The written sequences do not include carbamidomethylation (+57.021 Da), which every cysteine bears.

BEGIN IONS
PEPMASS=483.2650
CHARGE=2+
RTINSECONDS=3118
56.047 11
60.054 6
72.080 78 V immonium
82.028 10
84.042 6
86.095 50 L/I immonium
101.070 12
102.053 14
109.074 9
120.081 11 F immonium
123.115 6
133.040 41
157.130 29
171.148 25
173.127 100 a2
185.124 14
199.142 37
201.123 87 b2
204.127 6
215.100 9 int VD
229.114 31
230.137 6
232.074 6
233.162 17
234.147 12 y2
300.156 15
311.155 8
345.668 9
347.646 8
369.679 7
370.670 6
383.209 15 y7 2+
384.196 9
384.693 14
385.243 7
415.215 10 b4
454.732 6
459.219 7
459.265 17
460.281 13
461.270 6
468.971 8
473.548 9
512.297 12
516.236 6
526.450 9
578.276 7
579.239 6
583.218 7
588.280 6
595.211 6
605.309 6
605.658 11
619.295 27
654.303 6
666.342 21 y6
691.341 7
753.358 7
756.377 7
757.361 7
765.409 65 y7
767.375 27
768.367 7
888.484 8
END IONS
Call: SLVDFAVSK
ID confidence: fair
Precursor neutral mass: 964.515 Da

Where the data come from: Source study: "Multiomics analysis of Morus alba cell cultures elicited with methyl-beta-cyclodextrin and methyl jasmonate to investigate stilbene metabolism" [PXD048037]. Species: Morus alba. Sample conditions: material: suspension culture cells; extract: total protein, phenol extraction, tryptic digest. Digestion: trypsin. Mass spectrometer 6550 iFunnel Q-TOF LC/MS, fragmentation CID.